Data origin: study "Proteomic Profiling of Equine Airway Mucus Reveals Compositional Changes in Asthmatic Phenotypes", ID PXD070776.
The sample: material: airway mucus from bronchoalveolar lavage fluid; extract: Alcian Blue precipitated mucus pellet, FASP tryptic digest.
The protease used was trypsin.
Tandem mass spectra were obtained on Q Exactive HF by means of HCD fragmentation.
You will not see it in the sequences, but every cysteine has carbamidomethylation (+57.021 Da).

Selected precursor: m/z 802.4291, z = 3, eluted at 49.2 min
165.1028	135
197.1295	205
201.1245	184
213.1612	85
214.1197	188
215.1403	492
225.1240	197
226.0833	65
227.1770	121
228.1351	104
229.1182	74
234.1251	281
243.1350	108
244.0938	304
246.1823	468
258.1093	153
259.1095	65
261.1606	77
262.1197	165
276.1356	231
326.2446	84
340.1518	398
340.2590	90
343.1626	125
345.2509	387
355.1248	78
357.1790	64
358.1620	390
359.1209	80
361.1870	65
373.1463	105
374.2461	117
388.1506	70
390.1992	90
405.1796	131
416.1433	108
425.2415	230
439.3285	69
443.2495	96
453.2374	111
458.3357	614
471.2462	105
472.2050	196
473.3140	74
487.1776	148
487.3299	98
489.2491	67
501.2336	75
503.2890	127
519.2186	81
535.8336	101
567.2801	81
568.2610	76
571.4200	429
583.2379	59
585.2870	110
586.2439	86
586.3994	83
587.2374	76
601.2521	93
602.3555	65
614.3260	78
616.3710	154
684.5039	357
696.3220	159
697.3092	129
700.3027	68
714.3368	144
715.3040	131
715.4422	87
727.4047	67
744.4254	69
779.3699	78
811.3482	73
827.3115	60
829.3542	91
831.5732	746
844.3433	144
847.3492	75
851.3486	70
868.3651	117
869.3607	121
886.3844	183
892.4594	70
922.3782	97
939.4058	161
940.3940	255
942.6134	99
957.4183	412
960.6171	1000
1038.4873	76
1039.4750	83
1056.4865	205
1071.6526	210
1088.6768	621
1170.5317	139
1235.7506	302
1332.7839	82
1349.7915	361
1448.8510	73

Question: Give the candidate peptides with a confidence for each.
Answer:
- ELDINEDGAVNFQEFLILVVK: 99%

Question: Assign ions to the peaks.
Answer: 201.1245: int LD-CO, 213.1612: int LV, 214.1197: int VN, 215.1403: a2+, 225.1240: b2-H2O+, 226.0833: int NE-H2O, 227.1770: int LI, 228.1351: int IN, 229.1182: int LD, 234.1251: int NF-CO, 243.1350: b2+, 244.0938: int NE, 246.1823: y2+, 258.1093: int QE, 261.1606: int FL, 262.1197: int NF, 276.1356: int FQ, 326.2446: int ILV, 340.1518: b3-H2O+, 340.2590: int LIL, 343.1626: int DIN, 345.2509: y3+, 357.1790: int INE, 358.1620: b3+, 359.1209: int NED, 361.1870: int VNF, 374.2461: int FLI, 405.1796: int FQE, 416.1433: int NEDG, 439.3285: int LILV, 443.2495: a4+, 453.2374: b4-H2O+, 458.3357: y4+, 471.2462: b4+, 472.2050: int DINE, 487.3299: int FLIL, 489.2491: int VNFQ, 503.2890: int EFLI, 519.2186: int NFQE, 535.8336: y9-H2O++, 567.2801: b5-H2O+, 568.2610: b5-NH3+, 571.4200: y5+, 585.2870: b5+, 684.5039: y6+, 696.3220: b6-H2O+, 697.3092: b6-NH3+, 714.3368: b6+, 811.3482: b7-H2O+, 829.3542: b7+, 831.5732: y7+, 868.3651: b8-H2O+, 869.3607: b8-NH3+, 886.3844: b8+, 939.4058: b9-H2O+, 940.3940: b9-NH3+, 942.6134: y8-H2O+, 957.4183: b9+, 960.6171: y8+, 1038.4873: b10-H2O+, 1056.4865: b10+, 1071.6526: y9-NH3+, 1088.6768: y9+, 1170.5317: b11+, 1235.7506: y10+, 1349.7915: y11+, 1448.8510: y12+

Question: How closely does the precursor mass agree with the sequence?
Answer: Computed m/z 802.4248, giving +5.3 ppm error.

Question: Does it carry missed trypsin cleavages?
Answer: No missed cleavages.